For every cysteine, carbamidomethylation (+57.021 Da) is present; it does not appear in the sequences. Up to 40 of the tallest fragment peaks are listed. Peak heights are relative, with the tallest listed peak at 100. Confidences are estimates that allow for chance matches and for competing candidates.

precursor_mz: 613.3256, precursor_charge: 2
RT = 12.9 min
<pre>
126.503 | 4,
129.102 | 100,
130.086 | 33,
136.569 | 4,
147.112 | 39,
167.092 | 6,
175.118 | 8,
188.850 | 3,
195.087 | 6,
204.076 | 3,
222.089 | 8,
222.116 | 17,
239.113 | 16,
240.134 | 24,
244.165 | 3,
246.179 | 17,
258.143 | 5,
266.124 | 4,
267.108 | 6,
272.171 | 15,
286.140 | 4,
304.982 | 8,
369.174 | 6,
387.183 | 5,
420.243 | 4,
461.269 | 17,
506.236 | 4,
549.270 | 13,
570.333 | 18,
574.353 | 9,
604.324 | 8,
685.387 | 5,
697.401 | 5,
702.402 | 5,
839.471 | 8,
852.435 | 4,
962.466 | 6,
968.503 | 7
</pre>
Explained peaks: 147.112: y1, 246.179: y2, 461.269: y4, 574.353: y5, 702.402: y6, 839.471: y7, 420.243: y7^2, 968.503: y8, 258.143: b2, 387.183: b3, 129.102: y1-18, 130.086: y1-17, 685.387: y6-17, 240.134: b2-18, 369.174: b3-18, 506.236: b4-18, 962.466: b8-18, 604.324: precursor-18^2, 239.113: EH-28 internal, 266.124: HQ internal, 267.108: EH internal
Candidate peptides:
1) EKEHQLSQVK	very high
Mods: none | Calculated monoisotopic mass: 1224.6463 Da | Explained intensity: 72% | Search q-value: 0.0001 | Organism: Mus musculus

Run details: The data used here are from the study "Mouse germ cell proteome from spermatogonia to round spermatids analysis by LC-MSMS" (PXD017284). The sample derives from Mus musculus. The proteins had been digested by trypsin. Spectra were recorded on Q Exactive HF using HCD fragmentation.